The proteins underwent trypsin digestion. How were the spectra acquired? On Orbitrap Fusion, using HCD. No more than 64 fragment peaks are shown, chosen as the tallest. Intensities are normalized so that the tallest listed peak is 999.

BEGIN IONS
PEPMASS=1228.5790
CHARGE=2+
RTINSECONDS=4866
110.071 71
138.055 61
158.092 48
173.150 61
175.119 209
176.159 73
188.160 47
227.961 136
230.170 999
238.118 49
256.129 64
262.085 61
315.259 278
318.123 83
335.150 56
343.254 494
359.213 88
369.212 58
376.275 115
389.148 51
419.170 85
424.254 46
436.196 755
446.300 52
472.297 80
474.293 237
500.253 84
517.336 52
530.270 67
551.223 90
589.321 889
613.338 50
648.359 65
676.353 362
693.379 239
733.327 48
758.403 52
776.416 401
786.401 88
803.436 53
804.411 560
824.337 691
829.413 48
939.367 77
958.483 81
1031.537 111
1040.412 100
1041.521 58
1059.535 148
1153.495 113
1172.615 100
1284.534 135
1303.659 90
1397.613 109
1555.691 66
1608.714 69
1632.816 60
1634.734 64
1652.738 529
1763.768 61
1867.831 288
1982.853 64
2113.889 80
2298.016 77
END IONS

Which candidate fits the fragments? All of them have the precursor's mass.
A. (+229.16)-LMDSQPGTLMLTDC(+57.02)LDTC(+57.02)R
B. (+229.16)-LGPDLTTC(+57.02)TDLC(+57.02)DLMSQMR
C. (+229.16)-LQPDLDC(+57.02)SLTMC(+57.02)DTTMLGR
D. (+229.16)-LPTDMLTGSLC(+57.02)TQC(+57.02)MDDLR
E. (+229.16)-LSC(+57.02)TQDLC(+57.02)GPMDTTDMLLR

A.

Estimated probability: 99%
Annotated peaks:
m/z 158.092: y1-NH3
m/z 175.119: y1
m/z 230.170: intact tag
m/z 238.118: internal PGT-H2O
m/z 256.129: internal PGT
m/z 262.085: internal TC(+57.02)
m/z 315.259: a1
m/z 318.123: y2-NH3
m/z 335.150: y2
m/z 343.254: b1
m/z 369.212: internal PGTL
m/z 389.148: internal DC(+57.02)L
m/z 419.170: y3-NH3
m/z 436.196: y3
m/z 446.300: a2
m/z 474.293: b2
m/z 500.253: internal PGTLM
m/z 551.223: y4
m/z 589.321: b3
m/z 613.338: internal PGTLML
m/z 648.359: a4
m/z 676.353: b4
m/z 776.416: a5
m/z 786.401: b5-H2O
m/z 804.411: b5
m/z 824.337: y6
m/z 939.367: y7
m/z 958.483: b7
m/z 1031.537: a8
m/z 1040.412: y8
m/z 1041.521: b8-H2O
m/z 1059.535: b8
m/z 1153.495: y9
m/z 1172.615: b9
m/z 1284.534: y10
m/z 1303.659: b10
m/z 1397.613: y11
m/z 1555.691: y13
m/z 1632.816: b13
m/z 1634.734: y14-H2O
m/z 1652.738: y14
m/z 1763.768: y15-NH3
m/z 1867.831: y16
m/z 1982.853: y17
m/z 2113.889: y18